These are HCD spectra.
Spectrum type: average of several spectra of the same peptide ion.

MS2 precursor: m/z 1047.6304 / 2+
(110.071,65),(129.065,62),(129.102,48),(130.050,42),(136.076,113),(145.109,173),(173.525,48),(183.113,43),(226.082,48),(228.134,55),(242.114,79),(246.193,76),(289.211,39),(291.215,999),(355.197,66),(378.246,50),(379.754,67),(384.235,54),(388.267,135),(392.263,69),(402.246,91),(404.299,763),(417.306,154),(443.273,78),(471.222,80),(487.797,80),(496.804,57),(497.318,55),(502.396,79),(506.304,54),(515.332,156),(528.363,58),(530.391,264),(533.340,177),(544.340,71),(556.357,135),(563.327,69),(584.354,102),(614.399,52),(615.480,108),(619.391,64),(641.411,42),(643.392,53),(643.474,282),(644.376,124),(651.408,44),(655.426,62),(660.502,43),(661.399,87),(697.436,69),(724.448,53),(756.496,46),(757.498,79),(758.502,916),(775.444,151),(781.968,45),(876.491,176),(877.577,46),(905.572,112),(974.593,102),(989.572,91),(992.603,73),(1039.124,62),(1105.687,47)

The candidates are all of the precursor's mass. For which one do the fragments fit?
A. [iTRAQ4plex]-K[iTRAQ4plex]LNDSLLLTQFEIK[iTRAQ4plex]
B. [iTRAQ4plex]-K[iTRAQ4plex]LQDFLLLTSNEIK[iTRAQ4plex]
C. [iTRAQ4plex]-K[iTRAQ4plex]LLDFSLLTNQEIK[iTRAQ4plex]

C
Match counts for b and y ions: 5 for A, 7 for B and 14 for C.

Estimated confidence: 99%
Fragment annotation: 291.215 -> y(1), 758.502 -> b(4), 404.299 -> y(2), 643.474 -> b(3), 530.391 -> b(2), 533.340 -> y(3), 876.491 -> y(6), 145.109 -> tag ion, 515.332 -> y(3)-18, 417.306 -> b(1), 775.444 -> y(5), 644.376 -> y(4)-17, 905.572 -> b(5), 615.480 -> a(3), 974.593 -> b(6)-18, 989.572 -> y(7), 661.399 -> y(4), 502.396 -> a(2), 992.603 -> b(6), 544.340 -> b(7)-18^2+, 1039.124 -> p-17^2+, 643.392 -> y(4)-18, 1105.687 -> b(7), 877.577 -> a(5), 651.408 -> b(9)-18^2+